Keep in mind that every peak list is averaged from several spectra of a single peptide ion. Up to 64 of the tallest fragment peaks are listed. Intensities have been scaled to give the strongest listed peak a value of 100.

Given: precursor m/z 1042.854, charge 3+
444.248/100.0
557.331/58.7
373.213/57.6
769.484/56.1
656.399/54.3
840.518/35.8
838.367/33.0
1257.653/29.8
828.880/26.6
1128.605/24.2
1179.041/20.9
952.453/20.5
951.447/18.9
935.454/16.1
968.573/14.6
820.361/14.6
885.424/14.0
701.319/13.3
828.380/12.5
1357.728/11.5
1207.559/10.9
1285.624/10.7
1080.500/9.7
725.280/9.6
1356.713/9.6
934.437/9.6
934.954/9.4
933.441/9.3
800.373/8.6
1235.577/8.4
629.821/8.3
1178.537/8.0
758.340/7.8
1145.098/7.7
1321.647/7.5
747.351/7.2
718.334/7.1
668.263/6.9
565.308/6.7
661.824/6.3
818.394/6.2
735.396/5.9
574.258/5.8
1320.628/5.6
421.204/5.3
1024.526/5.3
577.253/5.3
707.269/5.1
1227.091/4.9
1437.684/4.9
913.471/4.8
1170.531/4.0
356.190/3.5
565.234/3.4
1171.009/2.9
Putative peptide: TATFC(cam)SGILQ(deam)Q(deam)LDYGLVEC(cam)QALVLAPTR
Certainty: 99%
PTMs: carbamidomethylation on C5, deamidation on Q10, deamidation on Q11 and carbamidomethylation on C19
Formula: C137H220N34O45S2
Calculated monoisotopic mass: 3125.5413 Da
Protein: Eukaryotic initiation factor 4A (Q41741)
Location: 88-115
Protein's organism: Zea mays
Labelled peaks: 444.248: y4; 557.331: y5; 373.213: y3; 769.484: y7; 656.399: y6; 840.518: y8; 838.367: b8; 1257.653: y11; 1128.605: y10; 952.453: b9+i; 951.447: b9; 968.573: y9; 820.361: b8-H2O; 1357.728: y12+i; 1080.500: b10; 725.280: b7; 1356.713: y12; 934.437: b9-H2O+i; 933.441: b9-H2O; 1145.098: y20^2; 668.263: b6; 735.396: y13^2; 421.204: b4; 707.269: b7-H2O; 356.190: y3-NH3

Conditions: Sample from Zea mays. The technique used to fragment the peptides was CID.